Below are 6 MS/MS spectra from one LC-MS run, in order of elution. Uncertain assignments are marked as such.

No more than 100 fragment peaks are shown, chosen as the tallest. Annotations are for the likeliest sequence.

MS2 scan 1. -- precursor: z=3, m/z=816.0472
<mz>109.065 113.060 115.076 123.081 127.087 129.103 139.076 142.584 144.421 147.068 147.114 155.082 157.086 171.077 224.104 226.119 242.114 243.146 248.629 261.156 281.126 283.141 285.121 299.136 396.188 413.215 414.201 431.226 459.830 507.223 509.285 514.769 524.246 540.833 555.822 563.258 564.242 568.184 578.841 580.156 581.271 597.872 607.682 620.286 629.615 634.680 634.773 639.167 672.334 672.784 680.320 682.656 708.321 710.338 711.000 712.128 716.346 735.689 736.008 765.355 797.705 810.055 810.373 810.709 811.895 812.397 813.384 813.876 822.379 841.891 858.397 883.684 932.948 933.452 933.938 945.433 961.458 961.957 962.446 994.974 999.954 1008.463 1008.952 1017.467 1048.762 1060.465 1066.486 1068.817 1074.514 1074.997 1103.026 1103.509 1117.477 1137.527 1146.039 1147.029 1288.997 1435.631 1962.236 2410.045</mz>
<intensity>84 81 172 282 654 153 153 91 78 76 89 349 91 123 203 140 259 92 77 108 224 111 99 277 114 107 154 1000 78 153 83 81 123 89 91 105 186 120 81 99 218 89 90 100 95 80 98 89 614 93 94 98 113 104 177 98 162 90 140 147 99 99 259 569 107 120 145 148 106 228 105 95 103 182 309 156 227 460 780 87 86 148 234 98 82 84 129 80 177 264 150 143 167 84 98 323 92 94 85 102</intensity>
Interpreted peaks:
- y(1) +K, 147.114
- y(2) +N, 261.156
- y(4) +P[+15.9949]G, 431.226
- y(7) +P[+15.9949]GA, 672.334
- y(9) +GE, 858.397
- y(10) +S, 945.433
- y(21) 2+, 961.957
- y(23) 2+ +PQ, 1074.514
- y(24) 2+ +G, 1103.026
- b(2) +GP, 155.082
- b(3) +S, 242.114
- b(4) +G, 299.136
- b(5) +P, 396.188
- b(6) +Q, 524.246
- b(7) +G, 581.271
- b(9) +PS, 765.355
- b(10) +G, 822.379
- b(23) 2+, 1008.463
- y(1)-H2O, 129.103
- y(2)-H2O, 243.146
- y(4)-H2O, 413.215
- y(4)-NH3, 414.201
- y(22)-NH3 2+, 1017.467
- y(25)-H2O 2+, 1137.527
- b(3)-H2O, 224.104
- b(4)-H2O, 281.126
- b(6)-NH3, 507.223
- b(7)-H2O, 563.258
- b(7)-NH3, 564.242
- b(23)-NH3 2+, 999.954
- a(2), 127.087
- p-H2O 3+, 810.055
- p-NH3 3+, 810.373
- int. P[+15.9949]G, 171.077
- int. PQ, 226.119
- int. GPQ, 283.141
- int. P[+15.9949]GN, 285.121
- p-NH3 3+ M+1, 810.709
Candidate: GPSGPQGPSGPP[+15.9949]GP[+15.9949]KGNSGEP[+15.9949]GAP[+15.9949]GNK
Estimated confidence: less likely, 35%
Competing matches: GPSGPQGPSGP[+15.9949]P[+15.9949]GPKGNSGEP[+15.9949]GAP[+15.9949]GNK - less likely, 35%
Observed mass: 2445.120 Da

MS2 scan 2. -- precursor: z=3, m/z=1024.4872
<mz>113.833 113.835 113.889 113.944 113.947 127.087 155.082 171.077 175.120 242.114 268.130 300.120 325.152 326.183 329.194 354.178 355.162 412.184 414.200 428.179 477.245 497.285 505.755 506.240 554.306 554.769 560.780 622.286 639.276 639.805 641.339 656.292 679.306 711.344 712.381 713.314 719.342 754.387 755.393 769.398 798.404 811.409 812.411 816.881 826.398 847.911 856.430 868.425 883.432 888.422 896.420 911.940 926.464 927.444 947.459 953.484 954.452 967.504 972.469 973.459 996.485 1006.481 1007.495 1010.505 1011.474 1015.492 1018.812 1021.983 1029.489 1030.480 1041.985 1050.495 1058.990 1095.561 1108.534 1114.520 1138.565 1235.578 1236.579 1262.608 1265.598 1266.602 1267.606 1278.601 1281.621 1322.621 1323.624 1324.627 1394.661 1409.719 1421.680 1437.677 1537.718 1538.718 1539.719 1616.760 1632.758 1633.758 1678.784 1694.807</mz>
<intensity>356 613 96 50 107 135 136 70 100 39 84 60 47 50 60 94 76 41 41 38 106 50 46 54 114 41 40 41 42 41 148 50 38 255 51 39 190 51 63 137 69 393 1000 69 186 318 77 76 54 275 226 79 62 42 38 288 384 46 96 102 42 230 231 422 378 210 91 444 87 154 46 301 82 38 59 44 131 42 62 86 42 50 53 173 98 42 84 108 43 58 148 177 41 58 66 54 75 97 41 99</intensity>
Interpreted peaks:
- y(1) +R, 175.120
- y(3) +GP, 329.194
- y(5) +PA, 497.285
- y(6) +G, 554.306
- y(7) +S, 641.339
- y(8) +A, 712.381
- y(9) +G, 769.398
- y(10) +S, 856.430
- y(11) +P, 953.484
- y(11) 2+, 477.245
- y(12) +G, 1010.505
- y(12) 2+, 505.755
- y(13) +Q, 1138.565
- y(14) +E, 1267.606
- y(15) +G, 1324.627
- y(16) +P[+15.9949], 1437.677
- y(16) 2+, 719.342
- y(20) 2+, 896.420
- b(8), 812.411
- y(13)-H2O 2+, 560.780
- y(29)-H2O 2+, 1323.624
- b(13)-H2O, 1262.608
- b(17)-H2O, 1616.760
- p-NH3 3+, 1018.812
- int. GPS, 242.114
- int. P[+15.9949]GP, 268.130
- int. P[+15.9949]GE, 300.120
- int. GPP[+15.9949]G, 325.152
- int. PP[+15.9949]GS, 355.162
- int. QGP[+15.9949]P[+15.9949], 412.184
- int. P[+15.9949]GEQ, 428.179
Candidate: GHRGFSGLQGP[+15.9949]P[+15.9949]GPP[+15.9949]GSP[+15.9949]GEQGPSGASGPAGPR
Estimated confidence: about even, 40%
Competing matches: GHRGFSGLQGP[+15.9949]P[+15.9949]GP[+15.9949]P[+15.9949]GSPGEQGPSGASGPAGPR - less likely, 15%; GHRGFSGLQGP[+15.9949]P[+15.9949]GP[+15.9949]PGSP[+15.9949]GEQGPSGASGPAGPR - less likely, 10%
Observed mass: 3070.440 Da

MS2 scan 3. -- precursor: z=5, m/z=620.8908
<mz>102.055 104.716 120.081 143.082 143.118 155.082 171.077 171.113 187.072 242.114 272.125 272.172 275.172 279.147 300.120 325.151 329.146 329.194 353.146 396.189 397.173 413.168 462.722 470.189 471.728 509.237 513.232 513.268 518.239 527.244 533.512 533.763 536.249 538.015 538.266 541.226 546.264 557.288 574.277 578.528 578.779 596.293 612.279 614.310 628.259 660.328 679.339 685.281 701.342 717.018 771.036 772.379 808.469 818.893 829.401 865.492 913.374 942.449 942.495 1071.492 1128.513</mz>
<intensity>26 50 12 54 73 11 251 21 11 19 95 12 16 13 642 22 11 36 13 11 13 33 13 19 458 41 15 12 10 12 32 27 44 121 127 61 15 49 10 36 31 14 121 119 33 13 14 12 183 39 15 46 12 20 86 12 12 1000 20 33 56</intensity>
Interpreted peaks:
- y(2) +PR, 272.172
- y(3) +G, 329.194
- y(5) +PM, 557.288
- y(5) 2+, 279.147
- y(6) +G, 614.310
- y(7) +S, 701.342
- y(8) +A, 772.379
- y(9) +G, 829.401
- y(10) +P[+15.9949], 942.449
- y(10) 2+, 471.728
- y(11) +E, 1071.492
- y(11) 2+, 536.249
- y(12) +G, 1128.513
- b(2) +GL, 171.113
- b(8), 679.339
- y(10)-H2O 2+, 462.722
- y(11)-H2O 2+, 527.244
- y(13)-H2O 2+, 612.279
- a(2), 143.118
- int. P[+15.9949]G-CO, 143.082
- int. GP, 155.082
- int. P[+15.9949]G, 171.077
- int. GE, 187.072
- int. P[+15.9949]GA, 242.114
- int. P[+15.9949]GE, 300.120
- int. GPP[+15.9949]G, 325.151
- int. P[+15.9949]GAS, 329.146
- int. P[+15.9949]GPQ, 396.189
- int. PP[+15.9949]GE, 397.173
- int. P[+15.9949]GEP[+15.9949], 413.168
- int. P[+15.9949]GEP[+15.9949]G, 470.189
- int. P[+15.9949]GPP[+15.9949]GA, 509.237
- int. P[+15.9949]GEP[+15.9949]GA, 541.226
- E immonium, 102.055
- F immonium, 120.081
Candidate: GLP[+15.9949]GPP[+15.9949]GAP[+15.9949]GPQGFQGPP[+15.9949]GEP[+15.9949]GEP[+15.9949]GASGPMGPR
Estimated confidence: less likely, 30%
Observed mass: 3099.418 Da

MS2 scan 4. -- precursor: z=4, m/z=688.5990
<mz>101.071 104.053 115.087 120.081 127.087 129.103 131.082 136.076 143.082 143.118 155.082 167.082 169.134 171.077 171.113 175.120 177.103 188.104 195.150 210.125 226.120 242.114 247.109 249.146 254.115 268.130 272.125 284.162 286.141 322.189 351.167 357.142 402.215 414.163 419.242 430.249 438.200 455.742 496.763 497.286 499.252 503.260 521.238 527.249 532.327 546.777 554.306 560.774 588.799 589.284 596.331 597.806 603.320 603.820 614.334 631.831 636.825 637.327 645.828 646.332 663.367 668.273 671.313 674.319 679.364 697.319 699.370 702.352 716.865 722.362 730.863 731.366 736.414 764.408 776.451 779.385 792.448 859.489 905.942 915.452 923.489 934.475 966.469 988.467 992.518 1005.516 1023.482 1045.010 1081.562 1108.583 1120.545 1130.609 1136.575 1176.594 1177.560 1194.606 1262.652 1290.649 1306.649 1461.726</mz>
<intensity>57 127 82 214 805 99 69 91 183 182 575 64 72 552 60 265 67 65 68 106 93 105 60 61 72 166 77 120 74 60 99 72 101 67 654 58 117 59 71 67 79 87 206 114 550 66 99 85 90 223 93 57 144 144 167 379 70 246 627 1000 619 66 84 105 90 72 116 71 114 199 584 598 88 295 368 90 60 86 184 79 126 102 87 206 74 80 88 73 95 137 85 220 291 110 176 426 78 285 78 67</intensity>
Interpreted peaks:
- y(1) +R, 175.120
- y(2) +F, 322.189
- y(3) +P, 419.242
- y(3) 2+, 210.125
- y(4) +L, 532.327
- y(5) +M, 663.367
- y(6) +L, 776.451
- y(7) +M[+15.9949], 923.489
- y(9) +GT, 1081.562
- y(10) +P[+15.9949], 1194.606
- y(10) 2+, 597.806
- y(11) 2+ +P, 646.332
- y(13) +P[+15.9949]G, 1461.726
- y(13) 2+, 731.366
- b(2) +GP, 155.082
- b(3) +P[+15.9949], 268.130
- b(8), 764.408
- b(10) +P[+15.9949]G, 934.475
- b(11) +A, 1005.516
- b(11) 2+, 503.260
- b(12) +D, 1120.545
- b(12) 2+, 560.774
- b(13) +G, 1177.560
- b(13) 2+, 589.284
- b(14) +L, 1290.649
- b(14) 2+, 645.828
- b(15) 2+ +P[+15.9949], 702.352
- b(16) 2+ +G, 730.863
- b(17) 2+ +P, 779.385
- b(21) 2+, 988.467
- b(22) 2+ +L, 1045.010
- y(3)-NH3, 402.215
- y(7)-CH4SO, 859.489
- y(10)-CH4SO, 1130.609
- y(10)-H2O, 1176.594
- y(10)-H2O 2+, 588.799
- y(11)-CH4SO 2+, 614.334
- y(11)-H2O 2+, 637.327
- y(13)-CH4SO 2+, 699.370
- y(13)-H2O 2+, 722.362
- b(14)-H2O 2+, 636.825
- b(20)-H2O 2+, 905.942
- a(2), 127.087
- a(8), 736.414
- a(14), 1262.652
- int. P[+15.9949]G-CO, 143.082
- int. GL-CO, 143.118
- int. P[+15.9949]G, 171.077
- int. GL, 171.113
- int. P[+15.9949]GA, 242.114
- int. P[+15.9949]GT-H2O, 254.115
- int. P[+15.9949]GT, 272.125
- int. P[+15.9949]GL, 284.162
- int. DGL, 286.141
- int. P[+15.9949]GAD, 357.142
- int. P[+15.9949]GADG, 414.163
- int. P[+15.9949]GPP[+15.9949]G, 438.200
- int. P[+15.9949]GADGL, 527.249
- M immonium, 104.053
- F immonium, 120.081
Candidate: GPP[+15.9949]GRP[+15.9949]GLP[+15.9949]GADGLP[+15.9949]GPP[+15.9949]GTM[+15.9949]LMLPFR
Estimated confidence: more likely than not, 65%
Observed mass: 2750.367 Da

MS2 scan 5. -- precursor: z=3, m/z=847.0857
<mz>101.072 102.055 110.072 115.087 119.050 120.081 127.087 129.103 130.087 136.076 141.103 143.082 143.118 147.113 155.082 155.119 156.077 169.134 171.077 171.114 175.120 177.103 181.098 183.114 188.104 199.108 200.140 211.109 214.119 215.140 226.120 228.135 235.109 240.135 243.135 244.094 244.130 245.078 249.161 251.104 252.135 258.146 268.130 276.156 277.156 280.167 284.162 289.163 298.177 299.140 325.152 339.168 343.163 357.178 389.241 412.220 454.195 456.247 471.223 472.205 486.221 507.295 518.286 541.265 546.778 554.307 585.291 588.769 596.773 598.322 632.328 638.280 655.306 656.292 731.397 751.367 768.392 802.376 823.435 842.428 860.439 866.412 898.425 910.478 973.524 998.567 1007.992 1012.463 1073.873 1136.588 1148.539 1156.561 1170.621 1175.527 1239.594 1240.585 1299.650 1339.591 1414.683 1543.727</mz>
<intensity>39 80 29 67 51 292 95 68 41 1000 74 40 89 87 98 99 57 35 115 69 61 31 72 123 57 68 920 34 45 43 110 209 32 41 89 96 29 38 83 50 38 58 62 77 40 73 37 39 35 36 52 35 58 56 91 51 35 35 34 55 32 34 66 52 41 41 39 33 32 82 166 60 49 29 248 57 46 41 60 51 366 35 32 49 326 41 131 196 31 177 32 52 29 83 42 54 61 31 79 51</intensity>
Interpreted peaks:
- y(1) +K, 147.113
- y(2) +E, 276.156
- y(3) +L, 389.241
- y(4) +E, 518.286
- y(5) +N, 632.328
- y(6) +V, 731.397
- y(7) +E, 860.439
- y(8) +L, 973.524
- y(9) +Y, 1136.588
- y(10) +Y, 1299.650
- y(11) +N[+0.9840], 1414.683
- y(12) +E, 1543.727
- b(2) +NI, 228.135
- b(7), 768.392
- b(11), 1239.594
- y(1)-H2O, 129.103
- y(1)-NH3, 130.087
- y(2)-H2O, 258.146
- y(7)-H2O, 842.428
- b(2)-NH3, 211.109
- b(5)-H2O, 507.295
- b(7)-NH3, 751.367
- a(2), 200.140
- int. PT-CO, 171.114
- int. PT-H2O, 181.098
- int. PT, 199.108
- int. VN, 214.119
- int. LE-CO, 215.140
- int. LE, 243.135
- int. NE, 244.094
- int. EN[+0.9840], 245.078
- int. YL-CO, 249.161
- int. YL, 277.156
- int. PTV-H2O, 280.167
- int. PTV, 298.177
- int. VNE-H2O, 325.152
- int. ENL-H2O, 339.168
- int. VNE, 343.163
- int. ENL, 357.178
- int. PTVN, 412.220
- int. LEVN, 456.247
- int. NENL, 471.223
- int. NLEN[+0.9840], 472.205
- int. ENLE, 486.221
- int. PTVNE, 541.265
- int. PTVNEN, 655.306
- E immonium, 102.055
- Y immonium, 136.076
Candidate: NIPTVNENLEN[+0.9840]YYLEVNELEK with an M+1 precursor
Estimated confidence: highly likely, 85%
Formula: C112H172N26O41; Intensity explained: 64%; Observed mass: 2538.235 Da (M+1 peak)

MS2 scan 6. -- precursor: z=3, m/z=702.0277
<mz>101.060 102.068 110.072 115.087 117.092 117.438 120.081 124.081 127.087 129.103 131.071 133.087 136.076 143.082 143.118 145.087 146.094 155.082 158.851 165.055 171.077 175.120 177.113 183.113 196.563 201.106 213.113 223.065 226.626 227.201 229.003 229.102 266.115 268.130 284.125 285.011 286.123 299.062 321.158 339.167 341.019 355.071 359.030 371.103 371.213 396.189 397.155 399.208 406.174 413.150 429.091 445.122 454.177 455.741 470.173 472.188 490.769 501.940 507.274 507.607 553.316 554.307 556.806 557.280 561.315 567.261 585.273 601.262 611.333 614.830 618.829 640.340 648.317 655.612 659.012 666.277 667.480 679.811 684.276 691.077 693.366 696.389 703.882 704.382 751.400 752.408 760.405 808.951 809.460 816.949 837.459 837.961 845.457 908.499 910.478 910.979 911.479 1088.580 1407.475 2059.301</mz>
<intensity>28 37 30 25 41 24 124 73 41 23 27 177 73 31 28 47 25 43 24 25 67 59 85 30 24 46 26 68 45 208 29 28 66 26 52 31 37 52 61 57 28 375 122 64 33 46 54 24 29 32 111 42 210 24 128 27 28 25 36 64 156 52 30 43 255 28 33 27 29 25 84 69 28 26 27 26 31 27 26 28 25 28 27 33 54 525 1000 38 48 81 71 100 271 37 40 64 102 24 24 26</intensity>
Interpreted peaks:
- y(1) +R, 175.120
- y(10), 908.499
- y(12) 2+ +GR, 561.315
- y(13) 2+ +D, 618.829
- y(15) 2+ +GI, 703.882
- y(16) 2+ +P[+15.9949], 760.405
- y(17) 2+ +L, 816.949
- y(18) 2+ +G, 845.457
- y(19) 2+ +M, 910.979
- y(21) 3+ +GP, 659.012
- b(3) +EGP, 284.125
- b(5) +MG, 472.188
- b(6) +L, 585.273
- y(16)-H2O 2+, 751.400
- b(3)-H2O, 266.115
- b(4)-H2O, 397.155
- b(5)-H2O, 454.177
- b(6)-H2O, 567.261
- a(6), 557.280
- int. P[+15.9949]GP, 268.130
- int. GPM, 286.123
- int. PMGL, 399.208
- y(15) 2+ M+1, 704.382
- y(19) 2+ M+1, 911.479
Candidate: EGPMGLP[+15.9949]GIDGRP[+15.9949]GPIGPAGAR
Estimated confidence: less likely, 35%
Observed mass: 2103.061 Da

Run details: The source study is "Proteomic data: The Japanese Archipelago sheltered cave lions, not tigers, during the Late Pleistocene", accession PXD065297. Large felid subfossils from the Japanese Archipelago, long assumed to be tigers, were examined by ancient DNA, palaeoproteomics and radiocarbon dating to resolve their identity. Palaeoproteomics checked ancient bone peptides for lion- or tiger-diagnostic variants, using reference proteomes generated from bones of a modern museum lion and tiger; these runs are the modern reference specimens. The sample: organism: Panthera leo; material: bone; setting: modern museum specimen; extract: ammonium bicarbonate extraction, trypsin digestion. Peptides were generated by digestion with trypsin. Run on Orbitrap Exploris 480, fragmented with HCD.